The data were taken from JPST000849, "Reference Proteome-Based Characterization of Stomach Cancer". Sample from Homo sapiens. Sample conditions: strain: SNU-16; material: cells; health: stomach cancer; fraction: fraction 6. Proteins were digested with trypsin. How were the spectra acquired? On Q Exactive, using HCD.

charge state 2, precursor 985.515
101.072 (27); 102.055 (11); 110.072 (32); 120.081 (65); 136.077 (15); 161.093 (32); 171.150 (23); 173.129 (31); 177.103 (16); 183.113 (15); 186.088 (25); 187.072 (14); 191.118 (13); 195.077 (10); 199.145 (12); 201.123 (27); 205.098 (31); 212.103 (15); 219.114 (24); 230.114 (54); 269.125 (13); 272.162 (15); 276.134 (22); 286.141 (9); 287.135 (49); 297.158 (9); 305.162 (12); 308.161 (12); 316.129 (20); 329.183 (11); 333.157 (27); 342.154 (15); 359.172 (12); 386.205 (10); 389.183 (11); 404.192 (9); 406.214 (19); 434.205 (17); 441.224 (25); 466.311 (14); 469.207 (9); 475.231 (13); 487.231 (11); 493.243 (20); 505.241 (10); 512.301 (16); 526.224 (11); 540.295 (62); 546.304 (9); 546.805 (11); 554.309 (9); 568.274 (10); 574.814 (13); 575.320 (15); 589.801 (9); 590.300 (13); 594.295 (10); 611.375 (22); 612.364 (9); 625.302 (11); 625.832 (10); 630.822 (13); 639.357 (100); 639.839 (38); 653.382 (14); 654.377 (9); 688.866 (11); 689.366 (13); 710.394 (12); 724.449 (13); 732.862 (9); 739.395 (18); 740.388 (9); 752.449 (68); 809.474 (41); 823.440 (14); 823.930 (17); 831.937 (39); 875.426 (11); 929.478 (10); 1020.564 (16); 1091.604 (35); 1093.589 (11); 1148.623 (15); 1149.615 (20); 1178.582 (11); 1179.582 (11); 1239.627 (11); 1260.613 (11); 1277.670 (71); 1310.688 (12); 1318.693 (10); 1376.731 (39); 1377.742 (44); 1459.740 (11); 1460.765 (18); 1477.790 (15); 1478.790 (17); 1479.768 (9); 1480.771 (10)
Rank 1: VVGFHVLGPNAGEVTQGFAA (confidence 0.99)
Formula: C90H136N24O26
Theoretical neutral mass: 1969.0058 Da
Share of listed intensity explained: 72%
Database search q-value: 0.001
Protein: Thioredoxin reductase 1, cytoplasmic (TXNRD1, Q16881)
Location: 585-604
Organism: Homo sapiens
Measured neutral mass: 1969.015 Da
Termini: one end was not made by the enzyme
Labelled peaks:
ion	m/z
immonium Q	101.072
immonium E	102.055
immonium H	110.072
immonium F	120.081
y2+	161.093
a2+	171.150
int VT-CO	173.129
int GF-CO	177.103
int VT-H2O	183.113
int NA	186.088
int GE	187.072
int FA-CO	191.118
b2+	199.145
int VT	201.123
int GF	205.098
int PN	212.103
int FA	219.114
int TQ	230.114
int GPN	269.125
int GFA	276.134
int GEV	286.141
int TQG	287.135
y3+	308.161
int VTQ	329.183
int QGF	333.157
int VTQG	386.205
int QGFA	404.192
int TQGF	434.205
int VGFH	441.224
int PNAGE	469.207
y5+	493.243
a5+	512.301
b5+	540.295
b11++	546.304
b11++ 13C	546.805
int PNAGEV	568.274
b12++	574.814
b12++ 13C	575.320
y6+	594.295
b13-NH3++	630.822
b6+	639.357
b14++	688.866
b14++ 13C	689.366
a7+	724.449
b15++	739.395
b7+	752.449
b8+	809.474
b17++	831.937
b10+	1020.564
b11+	1091.604
b12+	1148.623
b13+	1277.670
b14+	1376.731
b14+ 13C	1377.742
b15-NH3+	1460.765
b15+	1477.790
b15+ 13C	1478.790